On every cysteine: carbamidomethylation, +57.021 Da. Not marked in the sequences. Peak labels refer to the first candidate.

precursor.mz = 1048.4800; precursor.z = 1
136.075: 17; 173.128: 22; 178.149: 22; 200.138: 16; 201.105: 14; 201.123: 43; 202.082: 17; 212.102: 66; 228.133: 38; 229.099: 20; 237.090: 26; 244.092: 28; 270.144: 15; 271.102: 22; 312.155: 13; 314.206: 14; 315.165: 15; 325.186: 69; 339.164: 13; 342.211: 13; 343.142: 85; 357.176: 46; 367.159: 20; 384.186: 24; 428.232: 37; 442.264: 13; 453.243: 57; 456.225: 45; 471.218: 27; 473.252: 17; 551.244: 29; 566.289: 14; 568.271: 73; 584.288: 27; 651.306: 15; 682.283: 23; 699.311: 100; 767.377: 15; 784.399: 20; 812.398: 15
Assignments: [(237.09, "y2"), (229.10, "b2"), (343.14, "b3"), (456.23, "b4"), (584.29, "b5"), (699.31, "b6"), (812.40, "b7"), (682.28, "b6-NH3"), (201.11, "a2"), (428.23, "a4"), (784.40, "a7"), (325.19, "internal-PNL"), (357.18, "internal-LQD"), (453.24, "internal-PNLQ"), (471.22, "internal-NLQD"), (568.27, "internal-PNLQD")]
Candidate: MPNLQDIAM[Oxidation]
Assignment confidence: confident, 99%
Mods: oxidation on M9
Elemental formula: C43H73N11O15S2
Matched intensity: 57%
Bonds covered: 6 of 8
Protein: DENN domain-containing protein 3 (DENND3, A2RUS2)
Measured neutral mass: 1047.473 Da

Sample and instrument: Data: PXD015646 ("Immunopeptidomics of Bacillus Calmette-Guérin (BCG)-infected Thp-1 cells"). The study looks for mycobacterial peptides presented by HLA molecules on THP-1 macrophages infected with BCG, to find new tuberculosis vaccine antigens. HLA class I (W6/32) peptides were eluted from infected cells under several conditions (live or heat-killed BCG, with or without IFN-gamma plus anti-IL10, harvested at 1 or 7 days). Each sample was split into two HPLC fraction pools. Sample conditions: organism: Homo sapiens infected with Mycobacterium bovis BCG; strain: THP-1; material: macrophage-like cells (PMA-differentiated); treatment: infection with BCG-GFP; extract: HLA class I-bound peptides (W6/32 immunoprecipitation); fraction: pooled odd HPLC fractions. The analysis was done without digesting the sample with a protease. Which instrument? Orbitrap Fusion Lumos.